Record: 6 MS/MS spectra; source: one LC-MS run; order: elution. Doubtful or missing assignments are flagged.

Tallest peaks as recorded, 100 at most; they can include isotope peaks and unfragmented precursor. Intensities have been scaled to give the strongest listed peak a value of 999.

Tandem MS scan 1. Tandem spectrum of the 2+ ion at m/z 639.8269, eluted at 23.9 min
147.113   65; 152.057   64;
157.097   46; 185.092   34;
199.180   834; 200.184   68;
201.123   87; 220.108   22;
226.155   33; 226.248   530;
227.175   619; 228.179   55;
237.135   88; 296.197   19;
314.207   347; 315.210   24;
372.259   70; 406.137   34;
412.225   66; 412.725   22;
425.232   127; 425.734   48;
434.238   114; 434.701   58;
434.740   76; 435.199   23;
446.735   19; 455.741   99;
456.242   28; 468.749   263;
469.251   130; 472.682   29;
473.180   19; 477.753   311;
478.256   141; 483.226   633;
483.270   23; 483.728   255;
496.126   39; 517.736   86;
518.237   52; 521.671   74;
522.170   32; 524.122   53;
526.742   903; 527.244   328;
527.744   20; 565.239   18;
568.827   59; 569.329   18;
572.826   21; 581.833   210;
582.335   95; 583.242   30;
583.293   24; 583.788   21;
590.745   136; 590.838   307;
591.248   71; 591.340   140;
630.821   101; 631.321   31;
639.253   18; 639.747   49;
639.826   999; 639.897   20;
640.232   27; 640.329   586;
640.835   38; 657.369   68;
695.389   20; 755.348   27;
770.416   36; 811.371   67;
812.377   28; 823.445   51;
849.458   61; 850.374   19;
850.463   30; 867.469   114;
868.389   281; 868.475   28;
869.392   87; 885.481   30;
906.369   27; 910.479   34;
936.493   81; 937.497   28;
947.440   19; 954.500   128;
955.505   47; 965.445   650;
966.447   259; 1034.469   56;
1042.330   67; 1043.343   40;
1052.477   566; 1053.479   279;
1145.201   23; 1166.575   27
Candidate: IISPGGNTS[Phospho]PKK - fairly confident; IISPGGNT[Phospho]SPKK - doubtful
These differ only in where the modification sits.
Matched peaks (first sequence): {"147.11": "y1", "372.26": "y3", "811.37": "y7", "868.39": "y8", "434.70": "y8^2+", "965.45": "y9", "483.23": "y9^2+", "1052.48": "y10", "526.74": "y10^2+", "227.18": "b2", "314.21": "b3", "770.42": "y8-H3PO4", "850.37": "y8-H2O", "867.47": "y9-H3PO4", "947.44": "y9-H2O", "434.24": "y9-H3PO4^2+", "954.50": "y10-H3PO4", "1034.47": "y10-H2O", "477.75": "y10-H3PO4^2+", "517.74": "y10-H2O^2+", "296.20": "b3-H2O", "199.18": "a2", "590.84": "precursor-H3PO4^2+", "630.82": "precursor-H2O^2+", "639.83": "precursor^2+", "157.10": "int(SP-CO)", "185.09": "int(SP)", "201.12": "int(IS)", "226.16": "int(PK)", "200.18": "a2 13C", "228.18": "b2 13C", "315.21": "b3 13C", "434.74": "y9-H3PO4^2+ 13C", "435.20": "y8^2+ 13C", "478.26": "y10-H3PO4^2+ 13C", "483.73": "y9^2+ 13C", "518.24": "y10-H2O^2+ 13C", "527.24": "y10^2+ 13C", "527.74": "y10^2+ 13C2", "591.34": "precursor-H3PO4^2+ 13C", "631.32": "precursor-H2O^2+ 13C", "640.33": "precursor^2+ 13C", "640.84": "precursor^2+ 13C2", "812.38": "y7 13C", "868.48": "y9-H3PO4 13C", "869.39": "y8 13C", "955.51": "y10-H3PO4 13C", "966.45": "y9 13C", "1053.48": "y10 13C"}

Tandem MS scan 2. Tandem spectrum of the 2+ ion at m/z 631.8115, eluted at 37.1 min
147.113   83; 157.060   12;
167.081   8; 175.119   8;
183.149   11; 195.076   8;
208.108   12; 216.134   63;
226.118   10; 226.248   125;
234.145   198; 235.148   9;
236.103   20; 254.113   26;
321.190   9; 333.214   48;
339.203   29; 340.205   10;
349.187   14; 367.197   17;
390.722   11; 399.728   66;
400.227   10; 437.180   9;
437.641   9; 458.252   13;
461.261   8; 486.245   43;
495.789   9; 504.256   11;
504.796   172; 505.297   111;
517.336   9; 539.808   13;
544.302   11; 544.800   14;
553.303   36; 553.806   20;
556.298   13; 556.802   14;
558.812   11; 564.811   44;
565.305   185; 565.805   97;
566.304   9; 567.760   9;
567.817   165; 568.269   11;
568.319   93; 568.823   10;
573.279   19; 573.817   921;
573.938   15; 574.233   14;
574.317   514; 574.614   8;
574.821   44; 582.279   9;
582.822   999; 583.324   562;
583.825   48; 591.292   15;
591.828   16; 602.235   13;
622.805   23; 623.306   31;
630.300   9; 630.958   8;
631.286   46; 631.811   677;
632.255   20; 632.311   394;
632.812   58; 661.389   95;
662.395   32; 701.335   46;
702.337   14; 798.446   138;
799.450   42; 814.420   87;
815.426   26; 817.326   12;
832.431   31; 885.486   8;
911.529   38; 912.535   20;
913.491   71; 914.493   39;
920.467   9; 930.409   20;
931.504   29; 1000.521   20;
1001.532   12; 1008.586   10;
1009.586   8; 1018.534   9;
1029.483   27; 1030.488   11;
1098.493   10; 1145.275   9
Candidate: SS[Phospho]PLHSGALVSK - leaning; S[Phospho]SPLHSGALVSK - doubtful
These differ only in where the modification sits.
Matched peaks (first sequence): {"147.11": "y1", "234.15": "y2", "333.21": "y3", "517.34": "y5", "661.39": "y7", "798.45": "y8", "399.73": "y8^2+", "911.53": "y9", "1008.59": "y10", "504.80": "y10^2+", "602.24": "b5", "817.33": "b8", "930.41": "b9", "1029.48": "b10", "216.13": "y2-H2O", "390.72": "y8-H2O^2+", "495.79": "y10-H2O^2+", "157.06": "b2-H3PO4", "254.11": "b3-H3PO4", "367.20": "b4-H3PO4", "504.26": "b5-H3PO4", "591.29": "b6-H3PO4", "832.43": "b9-H3PO4", "931.50": "b10-H3PO4", "1018.53": "b11-H3PO4", "1098.49": "b11-H2O", "582.82": "precursor-H3PO4^2+", "622.81": "precursor-H2O^2+", "631.81": "precursor^2+", "235.15": "y2 13C", "400.23": "y8^2+ 13C", "505.30": "y10^2+ 13C", "583.32": "precursor-H3PO4^2+ 13C", "583.83": "precursor-H3PO4^2+ 13C2", "623.31": "precursor-H2O^2+ 13C", "632.31": "precursor^2+ 13C", "632.81": "precursor^2+ 13C2", "662.40": "y7 13C", "799.45": "y8 13C", "912.54": "y9 13C", "1009.59": "y10 13C", "1030.49": "b10 13C"}

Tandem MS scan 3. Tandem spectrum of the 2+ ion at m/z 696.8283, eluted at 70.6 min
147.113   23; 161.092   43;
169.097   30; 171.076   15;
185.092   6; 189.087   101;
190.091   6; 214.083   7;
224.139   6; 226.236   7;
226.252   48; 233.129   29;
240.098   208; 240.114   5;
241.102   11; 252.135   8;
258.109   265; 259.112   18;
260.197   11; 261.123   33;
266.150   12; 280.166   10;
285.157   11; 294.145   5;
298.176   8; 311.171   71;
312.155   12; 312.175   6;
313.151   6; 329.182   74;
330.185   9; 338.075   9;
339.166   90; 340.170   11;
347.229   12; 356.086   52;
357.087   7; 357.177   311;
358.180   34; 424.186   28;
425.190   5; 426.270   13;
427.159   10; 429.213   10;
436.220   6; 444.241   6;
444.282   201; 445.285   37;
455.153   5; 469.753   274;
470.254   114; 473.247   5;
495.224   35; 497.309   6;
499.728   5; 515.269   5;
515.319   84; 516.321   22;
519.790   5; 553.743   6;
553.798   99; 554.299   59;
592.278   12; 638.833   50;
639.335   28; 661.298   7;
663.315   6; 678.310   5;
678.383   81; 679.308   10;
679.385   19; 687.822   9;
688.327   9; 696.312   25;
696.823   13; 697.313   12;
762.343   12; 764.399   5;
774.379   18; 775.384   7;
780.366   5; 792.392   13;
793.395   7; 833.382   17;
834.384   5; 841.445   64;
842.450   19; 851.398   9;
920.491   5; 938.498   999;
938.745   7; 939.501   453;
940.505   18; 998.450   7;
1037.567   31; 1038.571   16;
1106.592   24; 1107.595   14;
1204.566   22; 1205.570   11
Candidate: STS[Phospho]VPYYAPSIK - confident
Matched peaks: {"147.11": "y1", "260.20": "y2", "347.23": "y3", "444.28": "y4", "515.32": "y5", "678.38": "y6", "841.45": "y7", "938.50": "y8", "469.75": "y8^2+", "1037.57": "y9", "1204.57": "y10", "189.09": "b2", "356.09": "b3", "455.15": "b4", "426.27": "y4-H2O", "497.31": "y5-H2O", "920.49": "y8-H2O", "1106.59": "y10-H3PO4", "553.80": "y10-H3PO4^2+", "171.08": "b2-H2O", "258.11": "b3-H3PO4", "338.08": "b3-H2O", "357.18": "b4-H3PO4", "851.40": "b8-H3PO4", "161.09": "a2", "427.16": "a4", "687.82": "precursor-H2O^2+", "696.82": "precursor^2+", "169.10": "int(AP)", "185.09": "int(PS)", "233.13": "int(PY-CO)", "261.12": "int(PY)", "280.17": "int(PSI-H2O)", "298.18": "int(PSI)", "424.19": "int(PYY)", "495.22": "int(PYYA)", "592.28": "int(PYYAP)", "679.31": "int(PYYAPS)", "190.09": "b2 13C", "259.11": "b3-H3PO4 13C", "357.09": "b3 13C", "358.18": "b4-H3PO4 13C", "425.19": "int(PYY) 13C", "445.29": "y4 13C", "470.25": "y8^2+ 13C", "516.32": "y5 13C", "554.30": "y10-H3PO4^2+ 13C", "679.39": "y6 13C", "688.33": "precursor-H2O^2+ 13C", "842.45": "y7 13C", "939.50": "y8 13C", "940.51": "y8 13C2", "1038.57": "y9 13C", "1107.60": "y10-H3PO4 13C", "1205.57": "y10 13C"}

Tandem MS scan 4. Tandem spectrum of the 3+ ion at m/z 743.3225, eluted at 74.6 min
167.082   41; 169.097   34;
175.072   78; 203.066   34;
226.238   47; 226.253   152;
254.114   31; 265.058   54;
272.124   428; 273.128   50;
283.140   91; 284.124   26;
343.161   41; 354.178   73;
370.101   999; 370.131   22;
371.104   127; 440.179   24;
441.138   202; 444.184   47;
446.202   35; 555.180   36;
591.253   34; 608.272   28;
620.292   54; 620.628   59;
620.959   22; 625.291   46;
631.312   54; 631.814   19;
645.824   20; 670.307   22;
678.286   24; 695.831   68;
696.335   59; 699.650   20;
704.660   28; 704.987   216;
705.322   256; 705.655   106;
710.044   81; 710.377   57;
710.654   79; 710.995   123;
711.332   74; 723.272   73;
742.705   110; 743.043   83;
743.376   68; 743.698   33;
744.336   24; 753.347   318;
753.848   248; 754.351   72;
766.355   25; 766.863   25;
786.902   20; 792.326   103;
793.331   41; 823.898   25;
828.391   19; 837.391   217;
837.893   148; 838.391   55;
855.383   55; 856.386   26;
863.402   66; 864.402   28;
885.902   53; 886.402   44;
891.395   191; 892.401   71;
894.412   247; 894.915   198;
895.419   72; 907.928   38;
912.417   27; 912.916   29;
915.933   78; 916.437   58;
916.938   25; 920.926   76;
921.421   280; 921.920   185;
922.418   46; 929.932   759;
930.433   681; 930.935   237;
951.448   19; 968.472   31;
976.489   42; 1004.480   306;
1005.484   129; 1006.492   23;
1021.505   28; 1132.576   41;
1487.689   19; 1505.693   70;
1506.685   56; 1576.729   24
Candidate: GRDDFSNVLKEEDPANAPS[Phospho]S - tentative; GRDDFSNVLKEEDPANAPSS[Phospho] - tentative
These differ only in where the modification sits.
Matched peaks (first sequence): {"370.10": "y3", "441.14": "y4", "555.18": "y5", "723.27": "y7", "444.18": "b4", "591.25": "b5", "678.29": "b6", "792.33": "b7", "891.40": "b8", "446.20": "b8^2+", "1004.48": "b9", "1132.58": "b10", "631.31": "b11^2+", "695.83": "b12^2+", "1505.69": "b13", "753.35": "b13^2+", "837.39": "b15^2+", "894.41": "b16^2+", "929.93": "b17^2+", "175.07": "y2-H3PO4", "272.12": "y3-H3PO4", "343.16": "y4-H3PO4", "625.29": "y7-H3PO4", "620.29": "y12-H3PO4^2+", "1487.69": "b13-H2O", "828.39": "b15-H2O^2+", "885.90": "b16-NH3^2+", "920.93": "b17-H2O^2+", "921.42": "b17-NH3^2+", "863.40": "a8", "976.49": "a9", "169.10": "int(PA)", "265.06": "int(PS[Phospho])", "283.14": "int(PAN)", "284.12": "int(DPA)", "354.18": "int(PANA)", "273.13": "y3-H3PO4 13C", "371.10": "y3 13C", "631.81": "b11^2+ 13C", "696.34": "b12^2+ 13C", "753.85": "b13^2+ 13C", "754.35": "b13^2+ 13C2", "793.33": "b7 13C", "837.89": "b15^2+ 13C", "838.39": "b15^2+ 13C2", "864.40": "a8 13C", "886.40": "b16-NH3^2+ 13C", "892.40": "b8 13C", "894.92": "b16^2+ 13C", "895.42": "b16^2+ 13C2", "921.92": "b17-NH3^2+ 13C", "922.42": "b17-NH3^2+ 13C2", "930.43": "b17^2+ 13C", "930.94": "b17^2+ 13C2", "1005.48": "b9 13C", "1006.49": "b9 13C2", "1506.69": "b13 13C"}

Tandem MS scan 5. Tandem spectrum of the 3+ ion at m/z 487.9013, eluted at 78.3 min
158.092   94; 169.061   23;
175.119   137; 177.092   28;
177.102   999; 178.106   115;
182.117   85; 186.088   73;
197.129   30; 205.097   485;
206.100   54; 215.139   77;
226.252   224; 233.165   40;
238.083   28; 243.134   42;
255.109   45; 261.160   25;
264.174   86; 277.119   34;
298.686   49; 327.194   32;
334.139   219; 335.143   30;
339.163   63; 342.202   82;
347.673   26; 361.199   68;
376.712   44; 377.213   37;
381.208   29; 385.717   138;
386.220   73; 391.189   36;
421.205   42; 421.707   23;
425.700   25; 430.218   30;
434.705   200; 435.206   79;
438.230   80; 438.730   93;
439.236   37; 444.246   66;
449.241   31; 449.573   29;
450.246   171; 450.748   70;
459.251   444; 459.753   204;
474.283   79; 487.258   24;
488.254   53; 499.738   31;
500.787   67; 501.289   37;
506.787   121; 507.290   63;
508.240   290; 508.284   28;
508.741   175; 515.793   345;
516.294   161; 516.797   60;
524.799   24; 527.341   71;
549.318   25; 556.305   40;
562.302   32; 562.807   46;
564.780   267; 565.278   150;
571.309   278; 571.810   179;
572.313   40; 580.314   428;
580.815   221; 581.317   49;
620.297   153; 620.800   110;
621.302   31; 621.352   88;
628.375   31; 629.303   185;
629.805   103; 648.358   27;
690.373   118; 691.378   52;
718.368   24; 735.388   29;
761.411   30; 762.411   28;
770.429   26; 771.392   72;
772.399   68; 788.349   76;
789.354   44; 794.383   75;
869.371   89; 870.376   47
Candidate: GFELFSSS[Phospho]PVRR - confident
Matched peaks: {"175.12": "y1", "527.34": "y4", "264.17": "y4^2+", "347.67": "y5^2+", "391.19": "y6^2+", "434.71": "y7^2+", "508.24": "y8^2+", "564.78": "y9^2+", "629.30": "y10^2+", "205.10": "b2", "334.14": "b3", "158.09": "y1-NH3", "298.69": "y5-H3PO4^2+", "339.16": "y5-NH3^2+", "342.20": "y6-H3PO4^2+", "770.43": "y7-H3PO4", "385.72": "y7-H3PO4^2+", "425.70": "y7-H2O^2+", "459.25": "y8-H3PO4^2+", "515.79": "y9-H3PO4^2+", "580.31": "y10-H3PO4^2+", "620.30": "y10-H2O^2+", "177.10": "a2", "197.13": "int(PV)", "215.14": "int(EL-CO)", "233.17": "int(LF-CO)", "243.13": "int(EL)", "261.16": "int(LF)", "277.12": "int(FE)", "178.11": "a2 13C", "206.10": "b2 13C", "335.14": "b3 13C", "386.22": "y7-H3PO4^2+ 13C", "435.21": "y7^2+ 13C", "459.75": "y8-H3PO4^2+ 13C", "508.74": "y8^2+ 13C", "516.29": "y9-H3PO4^2+ 13C", "516.80": "y9-H3PO4^2+ 13C2", "565.28": "y9^2+ 13C", "580.82": "y10-H3PO4^2+ 13C", "581.32": "y10-H3PO4^2+ 13C2", "620.80": "y10-H2O^2+ 13C", "621.30": "y10-H2O^2+ 13C2", "629.81": "y10^2+ 13C"}

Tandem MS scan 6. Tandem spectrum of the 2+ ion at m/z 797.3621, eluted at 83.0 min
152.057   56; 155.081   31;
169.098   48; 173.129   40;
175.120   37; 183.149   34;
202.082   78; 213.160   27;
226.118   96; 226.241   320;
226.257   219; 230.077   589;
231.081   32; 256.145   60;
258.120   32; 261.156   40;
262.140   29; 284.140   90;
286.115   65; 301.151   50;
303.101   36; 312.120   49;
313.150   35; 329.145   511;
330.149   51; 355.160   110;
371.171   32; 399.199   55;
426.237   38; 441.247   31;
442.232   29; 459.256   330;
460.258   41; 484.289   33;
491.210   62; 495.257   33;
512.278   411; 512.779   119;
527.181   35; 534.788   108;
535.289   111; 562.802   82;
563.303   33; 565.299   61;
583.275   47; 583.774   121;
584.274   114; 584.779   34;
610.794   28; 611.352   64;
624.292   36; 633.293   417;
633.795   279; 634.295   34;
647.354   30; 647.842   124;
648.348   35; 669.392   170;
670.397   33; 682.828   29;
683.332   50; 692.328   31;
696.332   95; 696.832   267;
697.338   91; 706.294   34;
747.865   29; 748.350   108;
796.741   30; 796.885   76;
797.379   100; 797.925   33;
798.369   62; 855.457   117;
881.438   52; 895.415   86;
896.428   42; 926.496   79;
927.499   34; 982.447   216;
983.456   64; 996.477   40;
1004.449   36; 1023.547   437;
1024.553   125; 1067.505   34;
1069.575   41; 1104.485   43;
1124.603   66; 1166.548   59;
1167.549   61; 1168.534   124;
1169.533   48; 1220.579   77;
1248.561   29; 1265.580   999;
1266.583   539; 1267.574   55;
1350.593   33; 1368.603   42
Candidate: NDVPWSFTGVNDDK - confident
Matched peaks: {"262.14": "y2", "491.21": "y4", "748.35": "y7", "895.42": "y8", "982.45": "y9", "1168.53": "y10", "1265.58": "y11", "633.29": "y11^2+", "682.83": "y12^2+", "230.08": "b2", "329.15": "b3", "1004.45": "b9", "1248.56": "y11-NH3", "624.29": "y11-H2O^2+", "312.12": "b3-NH3", "202.08": "a2", "301.15": "a3", "371.17": "int(PWS)", "231.08": "b2 13C", "330.15": "b3 13C", "633.80": "y11^2+ 13C", "634.30": "y11^2+ 13C2", "983.46": "y9 13C", "1169.53": "y10 13C", "1266.58": "y11 13C"}

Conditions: This sample is of Arabidopsis thaliana origin. Conditions of this sample: strain: Col-0; genotype: wild type; material: root; treatment: abscisic acid (ABA); dose: 50 µM; time: 0 min; extract: phosphopeptide enrichment (HAMMOC). For digestion, trypsin was used. These are HCD spectra acquired on Q Exactive.